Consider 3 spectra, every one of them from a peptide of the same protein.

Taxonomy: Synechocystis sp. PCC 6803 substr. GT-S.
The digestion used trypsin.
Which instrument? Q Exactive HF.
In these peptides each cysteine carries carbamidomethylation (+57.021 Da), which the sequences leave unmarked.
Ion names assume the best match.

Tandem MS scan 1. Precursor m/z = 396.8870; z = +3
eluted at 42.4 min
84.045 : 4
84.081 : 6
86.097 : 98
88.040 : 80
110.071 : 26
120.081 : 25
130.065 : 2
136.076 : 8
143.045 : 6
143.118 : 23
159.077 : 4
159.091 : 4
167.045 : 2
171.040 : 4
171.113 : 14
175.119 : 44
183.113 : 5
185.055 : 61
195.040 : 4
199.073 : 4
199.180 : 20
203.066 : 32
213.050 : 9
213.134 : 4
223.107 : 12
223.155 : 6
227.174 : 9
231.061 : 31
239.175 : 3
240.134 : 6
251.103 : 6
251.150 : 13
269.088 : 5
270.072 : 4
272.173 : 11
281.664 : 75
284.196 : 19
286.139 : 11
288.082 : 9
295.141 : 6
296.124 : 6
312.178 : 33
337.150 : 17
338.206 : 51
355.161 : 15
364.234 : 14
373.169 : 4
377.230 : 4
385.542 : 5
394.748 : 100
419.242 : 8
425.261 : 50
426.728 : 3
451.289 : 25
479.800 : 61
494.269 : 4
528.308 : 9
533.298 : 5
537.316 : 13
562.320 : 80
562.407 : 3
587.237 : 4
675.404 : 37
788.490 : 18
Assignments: 86.097 = imm(L/I), 88.040 = a1, 110.071 = imm(H), 143.118 = int. GI-CO, 171.113 = int. GI, 175.119 = y1, 199.180 = int. IL-CO, 203.066 = a2, 213.050 = b2-H2O, 213.134 = y3++, 223.155 = int. LH-CO, 227.174 = int. IL, 231.061 = b2, 251.150 = int. LH, 270.072 = b3-H2O, 281.664 = y4++, 284.196 = int. GIL, 286.139 = int. N[Deamidated]GI, 288.082 = b3, 312.178 = y2, 338.206 = y5++, 364.234 = int. LLH, 394.748 = y6++, 425.261 = y3, 451.289 = y7++, 479.800 = y8++, 537.316 = y9++, 562.320 = y4, 675.404 = y5, 788.490 = y6
Leading candidate: DN[Deamidated]GILLHIHR
Estimated probability: 99%
Other candidates: none

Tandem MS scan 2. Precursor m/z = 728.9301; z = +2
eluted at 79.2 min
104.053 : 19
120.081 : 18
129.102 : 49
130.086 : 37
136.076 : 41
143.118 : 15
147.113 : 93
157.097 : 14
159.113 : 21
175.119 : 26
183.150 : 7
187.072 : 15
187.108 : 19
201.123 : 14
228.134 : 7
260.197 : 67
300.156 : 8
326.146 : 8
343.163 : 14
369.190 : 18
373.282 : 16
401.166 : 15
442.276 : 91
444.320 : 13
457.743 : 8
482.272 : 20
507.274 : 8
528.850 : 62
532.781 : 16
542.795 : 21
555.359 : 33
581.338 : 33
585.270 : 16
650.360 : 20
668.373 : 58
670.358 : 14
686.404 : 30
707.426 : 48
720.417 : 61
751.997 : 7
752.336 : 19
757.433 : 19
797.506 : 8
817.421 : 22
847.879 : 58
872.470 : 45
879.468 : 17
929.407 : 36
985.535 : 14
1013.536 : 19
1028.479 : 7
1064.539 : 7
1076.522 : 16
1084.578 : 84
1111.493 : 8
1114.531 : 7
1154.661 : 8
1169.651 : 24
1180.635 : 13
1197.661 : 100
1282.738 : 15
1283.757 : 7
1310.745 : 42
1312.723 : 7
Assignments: 120.081 = imm(F), 129.102 = a1, 130.086 = y1-NH3, 147.113 = y1, 157.097 = b1, 260.197 = y2, 373.282 = y3, 401.166 = b3, 444.320 = y4, 457.743 = b7++, 507.274 = b8++, 528.850 = y9++, 542.795 = b9++, 670.358 = b5, 720.417 = precursor-NH3++, 817.421 = b6, 1013.536 = b8, 1084.578 = b9, 1180.635 = b10-NH3, 1197.661 = b10, 1310.745 = b11
Leading candidate: [Carbamyl]-LEDIRFPVALIK
Estimated probability: 85%
Other candidates: none

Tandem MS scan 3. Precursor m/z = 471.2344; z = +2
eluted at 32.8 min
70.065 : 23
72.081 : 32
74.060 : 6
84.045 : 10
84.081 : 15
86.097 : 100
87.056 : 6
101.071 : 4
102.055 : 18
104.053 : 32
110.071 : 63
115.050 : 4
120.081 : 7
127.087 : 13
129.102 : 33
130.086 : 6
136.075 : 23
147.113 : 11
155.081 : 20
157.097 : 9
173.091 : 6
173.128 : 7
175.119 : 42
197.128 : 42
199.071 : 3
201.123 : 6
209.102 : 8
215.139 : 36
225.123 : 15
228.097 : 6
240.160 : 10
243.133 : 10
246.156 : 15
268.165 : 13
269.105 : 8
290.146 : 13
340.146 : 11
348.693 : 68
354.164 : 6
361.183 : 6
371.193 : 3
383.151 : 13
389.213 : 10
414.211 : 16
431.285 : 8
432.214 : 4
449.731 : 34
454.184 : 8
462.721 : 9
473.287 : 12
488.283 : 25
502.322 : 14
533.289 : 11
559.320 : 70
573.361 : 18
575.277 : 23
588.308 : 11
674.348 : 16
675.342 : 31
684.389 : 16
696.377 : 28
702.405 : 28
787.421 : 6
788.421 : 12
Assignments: 72.081 = imm(V), 87.056 = a1, 104.053 = imm(M), 110.071 = imm(H), 115.050 = b1, 175.119 = y1, 290.146 = y2, 340.146 = int. MHA, 348.693 = y6++, 383.151 = b3, 389.213 = y3, 414.211 = y7++, 454.184 = b4, 462.721 = precursor-NH3++, 488.283 = y4, 559.320 = y5, 696.377 = y6
Leading candidate: [Carbamyl]-AMHAVVDR
Estimated probability: 85%
Other candidates: none

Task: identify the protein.
Ribulose bisphosphate carboxylase large chain (cbbL, P54205).

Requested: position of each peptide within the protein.
LEDIRFPVALIK (130-141), DNGILLHIHR (281-290), AMHAVVDR (291-298).

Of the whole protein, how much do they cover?
30 of 470 residues (6%).